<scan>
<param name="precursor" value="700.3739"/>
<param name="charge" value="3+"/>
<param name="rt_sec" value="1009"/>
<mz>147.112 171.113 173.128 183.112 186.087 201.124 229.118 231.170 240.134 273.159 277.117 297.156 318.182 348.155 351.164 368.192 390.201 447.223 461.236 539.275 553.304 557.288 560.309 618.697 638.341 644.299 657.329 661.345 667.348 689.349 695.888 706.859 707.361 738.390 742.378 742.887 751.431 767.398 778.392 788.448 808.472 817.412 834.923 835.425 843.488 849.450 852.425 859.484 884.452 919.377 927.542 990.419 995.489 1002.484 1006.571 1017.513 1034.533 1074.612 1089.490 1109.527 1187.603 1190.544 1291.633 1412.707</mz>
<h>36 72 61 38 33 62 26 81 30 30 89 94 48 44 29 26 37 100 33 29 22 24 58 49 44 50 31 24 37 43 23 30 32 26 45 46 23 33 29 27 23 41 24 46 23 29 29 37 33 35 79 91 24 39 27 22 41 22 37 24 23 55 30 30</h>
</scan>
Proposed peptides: {"VAFEIEQGQKGPQAANVTVL": "99%"}
PTMs: none
Elemental formula: C93H151N25O30
Calculated mass: 2098.1059 Da
Intensity explained: 41%
Bonds covered: 14 of 19
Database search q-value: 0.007
Measured neutral mass: 2098.100 Da
Stretches of unproven order: G8-Q9, K10-G11, P12-Q13, A15-N16, V19-L20
Fragment matches: {"231.17": "y2", "667.35": "y19+++", "171.11": "b2", "318.18": "b3", "447.22": "b4", "560.31": "b5", "689.35": "b6", "817.41": "b7", "1002.48": "b9", "1187.60": "b11", "1412.71": "b13", "706.86": "b13++", "742.38": "b14++", "834.92": "b16++", "884.45": "b17++", "557.29": "b10-NH3++", "297.16": "int. PQA", "348.16": "int. AFE", "368.19": "int. PQAA", "390.20": "int. FEI", "461.24": "int. AFEI", "707.36": "b13++ iso1", "835.43": "b16++ iso1"}

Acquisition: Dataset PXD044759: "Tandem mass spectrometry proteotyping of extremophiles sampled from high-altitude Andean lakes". Recorded for this sample: organism: unclassified Chromatiaceae bacterium; strain: isolate SS13; material: cells. Protein cleavage by trypsin. Note that the instrument was Q Exactive HF.